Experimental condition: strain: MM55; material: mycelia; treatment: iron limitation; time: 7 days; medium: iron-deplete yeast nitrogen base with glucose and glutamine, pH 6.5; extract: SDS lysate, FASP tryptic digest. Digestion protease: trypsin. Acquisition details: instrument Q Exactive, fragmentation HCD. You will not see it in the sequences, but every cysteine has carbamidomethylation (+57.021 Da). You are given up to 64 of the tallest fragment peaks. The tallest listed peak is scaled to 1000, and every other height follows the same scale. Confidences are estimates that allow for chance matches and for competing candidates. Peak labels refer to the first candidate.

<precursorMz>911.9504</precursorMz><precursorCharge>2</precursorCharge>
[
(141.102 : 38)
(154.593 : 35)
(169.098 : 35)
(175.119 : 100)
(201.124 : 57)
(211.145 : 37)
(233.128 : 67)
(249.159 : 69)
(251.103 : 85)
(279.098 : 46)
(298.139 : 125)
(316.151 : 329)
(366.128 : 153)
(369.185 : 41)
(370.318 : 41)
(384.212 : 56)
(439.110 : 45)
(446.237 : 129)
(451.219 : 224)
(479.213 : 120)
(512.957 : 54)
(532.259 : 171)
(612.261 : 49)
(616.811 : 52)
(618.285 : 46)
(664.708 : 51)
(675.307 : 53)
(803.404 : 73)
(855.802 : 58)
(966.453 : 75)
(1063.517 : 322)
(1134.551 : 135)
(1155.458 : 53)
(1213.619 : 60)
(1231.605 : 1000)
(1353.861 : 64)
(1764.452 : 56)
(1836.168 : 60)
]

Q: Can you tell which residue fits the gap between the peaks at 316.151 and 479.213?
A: Taking the difference yields 163.062, in agreement with tyrosine (Y), residue mass 163.063.

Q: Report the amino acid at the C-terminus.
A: Arginine, written R.

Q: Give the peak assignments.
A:
mz,ion
175.119,y1 +R
446.237,y4 +EAA
675.307,y6 +ND
803.404,y7 +K
966.453,y8 +Y
1063.517,y9 +P
532.259,y9 2+
1134.551,y10 +A
1231.605,y11 +P
201.124,b2 +LS
316.151,b3 +D
479.213,b4 +Y
298.139,b3-H2O
451.219,a4
141.102,internal PA-CO
169.098,internal PA
211.145,internal LP
251.103,internal DY-CO
279.098,internal DY
366.128,internal SDY
618.285,internal PYKND

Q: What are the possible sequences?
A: LSDYLPAPYKNDEAAR, very strong, 99%

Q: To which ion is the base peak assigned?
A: m/z 1231.605 corresponds to y11, i.e. the last 11 residues (PAPYKNDEAAR), charge 1+.